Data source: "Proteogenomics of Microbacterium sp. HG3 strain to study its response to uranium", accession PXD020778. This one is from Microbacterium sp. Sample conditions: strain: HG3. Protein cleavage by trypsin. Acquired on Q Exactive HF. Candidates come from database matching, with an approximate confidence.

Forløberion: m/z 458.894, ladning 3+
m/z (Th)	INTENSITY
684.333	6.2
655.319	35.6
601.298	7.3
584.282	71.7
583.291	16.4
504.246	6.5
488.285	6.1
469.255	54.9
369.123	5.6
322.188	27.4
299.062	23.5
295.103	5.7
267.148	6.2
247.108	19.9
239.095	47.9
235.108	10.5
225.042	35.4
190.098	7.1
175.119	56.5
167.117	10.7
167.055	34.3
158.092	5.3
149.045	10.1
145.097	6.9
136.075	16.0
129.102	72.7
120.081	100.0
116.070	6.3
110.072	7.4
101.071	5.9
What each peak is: {"120.081": "imm(F)", "136.075": "imm(Y)", "158.092": "y1-NH3", "175.119": "y1", "322.188": "y2", "469.255": "y3", "584.282": "y4", "601.298": "b5-H2O", "655.319": "y5"}
Top candidate: EYKPTTADFFR (very high, 99%)
Chemical formula: C64H91N15O19 | Calculated monoisotopic mass: 1373.6616 Da | Backbone bonds with an ion: 5 of 10 | Precursor neutral mass: 1373.660 Da | Order taken from the database: E1-T6